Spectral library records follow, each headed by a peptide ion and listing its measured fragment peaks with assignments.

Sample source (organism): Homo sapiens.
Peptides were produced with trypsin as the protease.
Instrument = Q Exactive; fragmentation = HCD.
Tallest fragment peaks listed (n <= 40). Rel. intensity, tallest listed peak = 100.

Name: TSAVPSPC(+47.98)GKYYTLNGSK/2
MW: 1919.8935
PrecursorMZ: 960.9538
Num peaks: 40
106.836 18
129.102 8 y(1)-H2O
171.076 11 b(2)-H2O
175.119 10
227.102 10
242.113 48 b(3)-H2O
260.124 44 b(3)
291.166 12 y(3)
325.187 9
331.197 17 a(4)
358.142 11
359.192 15 b(4)
405.208 16 y(4)
434.170 13 int(PC(+47.98)GK)
443.260 16
473.169 28
490.159 10 int(PSPC(+47.98)G)
518.292 13 y(5)
558.258 8
565.795 8 y(10)^2
571.391 48
586.252 24
618.253 20 int(PSPC(+47.98)GK)
619.339 30 y(6)
686.417 38
689.817 100 y(12)^2
714.348 11
719.289 63
733.333 9 y(13)^2
781.859 67 y(14)^2
782.406 21 y(7)
827.429 9
945.465 63 y(8)
1073.559 10 y(9)
1130.582 23 y(10)
1190.541 12
1281.580 10 y(11)
1302.628 9
1378.629 37 y(12)
1562.712 32 y(14)
Probability correct: 0.90

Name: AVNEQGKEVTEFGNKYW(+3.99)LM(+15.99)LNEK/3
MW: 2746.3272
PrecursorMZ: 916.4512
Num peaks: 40
110.071 24
120.081 24 imm F
129.102 100 y(1)-H2O
130.086 25 y(1)-NH3
136.076 23 imm Y
143.118 76 a(2)
147.113 40 y(1)
171.112 37 b(2)
209.030 19
244.092 30 int(NE)
251.149 19
258.144 19 y(2)-H2O
276.155 23 y(2)
285.155 25 b(3)
390.197 19 y(3)
414.197 20 b(4)
503.281 24 y(4)
586.320 20 y(5)-CH4SO
650.316 18 y(5)
724.873 32
730.302 22
763.401 21 y(6)
860.080 29
866.890 23
867.392 31
889.431 21
895.113 46 prec-CH4SO^3
910.774 27 prec-NH3^3
953.474 39 y(7)
955.481 20 b(9)
1010.983 17 y(16)^2
1052.540 40 y(8)-CH4SO
1071.545 21 y(18)-CH4SO^2
1103.544 24 y(18)^2
1104.042 40 y(18)^2+i
1116.537 60 y(8)
1185.570 25 b(11)
1280.598 20 y(21)-NH3^2
1289.618 31
1360.640 18
Probability correct: 0.90